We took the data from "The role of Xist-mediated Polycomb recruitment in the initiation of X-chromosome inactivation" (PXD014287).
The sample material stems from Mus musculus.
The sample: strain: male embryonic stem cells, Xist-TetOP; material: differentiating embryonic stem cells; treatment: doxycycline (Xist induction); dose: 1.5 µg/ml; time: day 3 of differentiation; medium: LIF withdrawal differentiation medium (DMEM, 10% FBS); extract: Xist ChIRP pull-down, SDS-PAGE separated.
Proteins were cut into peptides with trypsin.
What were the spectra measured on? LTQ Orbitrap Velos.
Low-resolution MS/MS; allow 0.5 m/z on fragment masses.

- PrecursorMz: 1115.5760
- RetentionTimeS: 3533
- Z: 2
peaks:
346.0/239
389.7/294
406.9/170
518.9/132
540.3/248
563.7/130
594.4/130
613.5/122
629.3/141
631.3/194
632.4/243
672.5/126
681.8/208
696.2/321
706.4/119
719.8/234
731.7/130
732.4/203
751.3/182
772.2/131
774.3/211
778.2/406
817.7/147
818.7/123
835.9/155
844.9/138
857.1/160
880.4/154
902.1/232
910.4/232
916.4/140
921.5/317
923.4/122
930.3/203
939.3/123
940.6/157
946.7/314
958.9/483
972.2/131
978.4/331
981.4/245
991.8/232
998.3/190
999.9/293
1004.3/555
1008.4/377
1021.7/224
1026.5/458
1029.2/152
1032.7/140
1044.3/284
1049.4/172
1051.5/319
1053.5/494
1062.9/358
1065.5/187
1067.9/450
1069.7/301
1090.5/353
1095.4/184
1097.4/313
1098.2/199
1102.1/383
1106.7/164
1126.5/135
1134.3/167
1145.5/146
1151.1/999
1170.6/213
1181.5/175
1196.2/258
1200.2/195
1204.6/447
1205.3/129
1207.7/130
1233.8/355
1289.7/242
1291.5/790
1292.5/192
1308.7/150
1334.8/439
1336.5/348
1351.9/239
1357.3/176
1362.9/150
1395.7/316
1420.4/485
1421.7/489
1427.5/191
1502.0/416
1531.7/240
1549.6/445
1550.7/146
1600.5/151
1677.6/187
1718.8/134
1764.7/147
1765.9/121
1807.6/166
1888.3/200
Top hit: [Gln->pyro-Glu]-QLLQSKEESPESLFLELEK, probability 99%
Elemental formula: C100H160N22O35 | Calculated mass: 2229.1416 Da | Cleavages seen: 7 of 18 | From protein: Protein virilizer homolog (Virma, A2AIV2) | Location: 1439-1457 | Taxon: Mus musculus | Measured neutral mass: 2229.137 Da | Order taken from the database: Q1-Q4, S5-K6, P10-E11, S12-L13, L15-K19
Fragment annotation: 1291.5 y11 | 1026.5 b9 | 1204.6 y10 | 1549.6 y13 | 778.2 y6 | 1008.4 b9-H2O | 978.4 y8 | 921.5 b16++ or b8-H2O | 1531.7 y13-H2O | 631.3 y5 | 1292.5 y11 13C | 1106.7 precursor-H2O++ | 1764.7 y15 | 1550.7 y13 13C | 939.3 b8 | 1765.9 y15 13C